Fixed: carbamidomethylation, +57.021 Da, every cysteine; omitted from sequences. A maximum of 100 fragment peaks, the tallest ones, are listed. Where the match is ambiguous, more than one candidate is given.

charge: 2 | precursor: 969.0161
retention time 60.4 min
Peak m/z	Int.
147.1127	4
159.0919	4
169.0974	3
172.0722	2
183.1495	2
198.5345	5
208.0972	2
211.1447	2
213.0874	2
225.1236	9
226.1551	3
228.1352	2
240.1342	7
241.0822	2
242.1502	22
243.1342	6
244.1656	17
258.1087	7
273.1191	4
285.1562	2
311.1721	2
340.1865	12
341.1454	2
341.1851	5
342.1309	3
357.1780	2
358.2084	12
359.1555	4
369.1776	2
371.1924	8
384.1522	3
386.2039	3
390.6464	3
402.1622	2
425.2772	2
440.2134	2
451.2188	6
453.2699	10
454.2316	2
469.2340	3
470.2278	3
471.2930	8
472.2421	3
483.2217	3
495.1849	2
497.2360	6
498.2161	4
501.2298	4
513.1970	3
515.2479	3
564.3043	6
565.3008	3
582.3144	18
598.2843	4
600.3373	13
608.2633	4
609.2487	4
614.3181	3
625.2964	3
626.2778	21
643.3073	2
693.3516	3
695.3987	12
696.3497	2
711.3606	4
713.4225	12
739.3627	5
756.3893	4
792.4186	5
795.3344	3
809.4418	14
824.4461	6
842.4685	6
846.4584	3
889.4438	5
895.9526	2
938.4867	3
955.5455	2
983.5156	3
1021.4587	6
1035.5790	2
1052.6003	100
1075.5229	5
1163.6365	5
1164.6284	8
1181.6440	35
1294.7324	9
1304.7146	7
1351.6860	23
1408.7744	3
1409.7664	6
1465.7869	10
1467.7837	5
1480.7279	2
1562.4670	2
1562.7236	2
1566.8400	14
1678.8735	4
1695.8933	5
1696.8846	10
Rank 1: IQETGNLEPLEIELNPK 99%
Mods: none
Elemental formula: C85H141N21O30
Calculated mass: 1936.0153 Da
Explained intensity: 69%
Cleavages seen: 15 of 16
Protein match: DUF342 domain-containing protein (FUT82_06145, A0A0B7GQR1)
Residues: 62-78
Measured neutral mass: 1936.018 Da
Order not shown by the fragments: I1-Q2
Interpreted peaks: {"147.1127": "y1+ +K", "244.1656": "y2+ +P", "358.2084": "y3+ +N", "471.2930": "y4+ +L", "600.3373": "y5+ +E", "713.4225": "y6+ +I", "842.4685": "y7+ +E", "955.5455": "y8+ +L", "1052.6003": "y9+ +P", "1181.6440": "y10+ +E", "1294.7324": "y11+ +L", "1408.7744": "y12+ +N", "1465.7869": "y13+ +G", "1566.8400": "y14+ +T", "1695.8933": "y15+ +E", "242.1502": "b2+ +IQ", "371.1924": "b3+ +E", "472.2421": "b4+ +T", "643.3073": "b6+ +GN", "756.3893": "b7+ +L", "226.1551": "y2-H2O+", "341.1851": "y3-NH3+", "824.4461": "y7-H2O+", "1035.5790": "y9-NH3+", "1163.6365": "y10-H2O+", "1164.6284": "y10-NH3+", "1678.8735": "y15-NH3+", "225.1236": "b2-NH3+", "454.2316": "b4-H2O+", "625.2964": "b6-H2O+", "626.2778": "b6-NH3+", "739.3627": "b7-NH3+", "172.0722": "int. GN", "183.1495": "int. PL-CO", "211.1447": "int. PL", "228.1352": "int. NL", "243.1342": "int. LE", "258.1087": "int. QE", "273.1191": "int. TGN", "285.1562": "int. GNL", "340.1865": "int. LEP", "341.1454": "int. QET-H2O", "357.1780": "int. NLE", "359.1555": "int. QET", "386.2039": "int. TGNL", "402.1622": "int. ETGN", "453.2699": "int. LEPL", "582.3144": "int. PLEIE", "695.3987": "int. PLEIEL", "1696.8846": "y15+ isotope"}

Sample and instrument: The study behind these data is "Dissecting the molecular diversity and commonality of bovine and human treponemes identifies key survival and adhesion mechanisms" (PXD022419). The sample: organism: Treponema phagedenis; material: cell pellet. enzyme=trypsin. Acquired on Q Exactive.